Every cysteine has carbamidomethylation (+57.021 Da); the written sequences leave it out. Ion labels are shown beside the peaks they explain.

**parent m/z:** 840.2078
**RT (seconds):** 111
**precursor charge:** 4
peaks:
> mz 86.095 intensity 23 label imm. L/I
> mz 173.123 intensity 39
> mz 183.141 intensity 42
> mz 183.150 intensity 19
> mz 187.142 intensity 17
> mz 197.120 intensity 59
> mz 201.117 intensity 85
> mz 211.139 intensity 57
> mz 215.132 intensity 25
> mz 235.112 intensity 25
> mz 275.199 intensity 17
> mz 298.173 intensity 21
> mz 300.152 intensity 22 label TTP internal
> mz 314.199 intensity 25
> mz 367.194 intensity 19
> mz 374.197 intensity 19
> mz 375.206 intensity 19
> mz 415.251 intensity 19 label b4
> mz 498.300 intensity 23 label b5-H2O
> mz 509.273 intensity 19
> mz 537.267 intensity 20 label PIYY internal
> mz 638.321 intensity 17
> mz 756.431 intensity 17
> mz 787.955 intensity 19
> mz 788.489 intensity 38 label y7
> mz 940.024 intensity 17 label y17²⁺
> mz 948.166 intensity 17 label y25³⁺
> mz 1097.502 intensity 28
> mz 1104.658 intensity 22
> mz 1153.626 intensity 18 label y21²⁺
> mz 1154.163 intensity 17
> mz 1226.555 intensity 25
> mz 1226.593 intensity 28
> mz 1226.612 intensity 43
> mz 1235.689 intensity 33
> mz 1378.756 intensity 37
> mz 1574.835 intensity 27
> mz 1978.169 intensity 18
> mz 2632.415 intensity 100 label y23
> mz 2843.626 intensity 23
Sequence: SLITTPIYYVNDVPHIGHAYTTLIADTLKK
ID confidence: uncertain, 60%
Observed mass: 3356.802 Da

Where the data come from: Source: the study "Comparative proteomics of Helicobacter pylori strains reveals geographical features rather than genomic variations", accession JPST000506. Conditions of this sample: organism: Helicobacter pylori. The digest was prepared with trypsin.